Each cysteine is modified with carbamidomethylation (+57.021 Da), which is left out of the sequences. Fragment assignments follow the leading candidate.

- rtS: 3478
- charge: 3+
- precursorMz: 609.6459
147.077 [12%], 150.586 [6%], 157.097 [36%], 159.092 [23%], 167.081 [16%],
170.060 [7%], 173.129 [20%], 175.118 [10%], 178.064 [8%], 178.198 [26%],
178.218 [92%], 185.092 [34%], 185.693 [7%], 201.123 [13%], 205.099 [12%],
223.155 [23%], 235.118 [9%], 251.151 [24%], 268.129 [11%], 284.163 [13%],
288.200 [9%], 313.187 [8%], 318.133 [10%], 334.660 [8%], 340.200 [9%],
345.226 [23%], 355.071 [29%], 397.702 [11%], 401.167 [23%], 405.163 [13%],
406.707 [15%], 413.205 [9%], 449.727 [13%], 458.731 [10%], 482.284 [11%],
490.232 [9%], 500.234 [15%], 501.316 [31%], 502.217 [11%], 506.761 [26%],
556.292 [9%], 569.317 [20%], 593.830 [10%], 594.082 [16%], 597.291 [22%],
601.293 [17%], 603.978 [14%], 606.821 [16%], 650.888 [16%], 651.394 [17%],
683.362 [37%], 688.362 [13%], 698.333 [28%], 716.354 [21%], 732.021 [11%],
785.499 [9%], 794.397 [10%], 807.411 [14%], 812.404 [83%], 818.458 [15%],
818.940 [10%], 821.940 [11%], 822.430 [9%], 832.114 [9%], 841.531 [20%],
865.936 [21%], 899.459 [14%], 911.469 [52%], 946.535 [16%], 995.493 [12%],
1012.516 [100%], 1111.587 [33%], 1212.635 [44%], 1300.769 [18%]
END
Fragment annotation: 175.118 y1, 288.200 y2, 345.226 y3, 482.284 y4, 569.317 y5, 683.362 y6, 812.404 y7, 406.707 y7^2+, 911.469 y8, 1012.516 y9, 506.761 y9^2+, 1111.587 y10, 556.292 y10^2+, 1212.635 y11, 606.821 y11^2+, 185.092 b2, 401.167 b4, 502.217 b5, 716.354 b7, 794.397 y7-H2O, 397.702 y7-H2O^2+, 995.493 y9-NH3, 167.081 b2-H2O, 268.129 b3-H2O, 597.291 b6-H2O, 698.333 b7-H2O, 157.097 a2, 603.978 precursor-NH3^3+, 173.129 int TV-CO, 201.123 int TV, 318.133 int TDT, 405.163 int STDT
Peptide candidates:
- PSTDTITVTVENSHGLR (very strong, 99%)
Modified residues: none; Molecular formula: C76H127N23O29; Theoretical neutral mass: 1825.9170 Da; Cleavages seen: 14 of 16; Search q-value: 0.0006; Observed mass: 1825.916 Da; Order taken from the database: P1-S2, T3-D4

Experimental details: Species of origin: Macaca mulatta. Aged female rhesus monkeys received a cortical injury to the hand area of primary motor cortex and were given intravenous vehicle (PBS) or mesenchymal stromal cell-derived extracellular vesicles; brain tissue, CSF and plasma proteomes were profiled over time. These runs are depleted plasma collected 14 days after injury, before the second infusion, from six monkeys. Sample conditions: material: depleted plasma; health: cortical injury of primary motor cortex; time: 14 days after injury (before second infusion). Proteolytic enzyme: trypsin. Tandem mass spectra were obtained on Orbitrap Fusion Lumos by means of HCD fragmentation.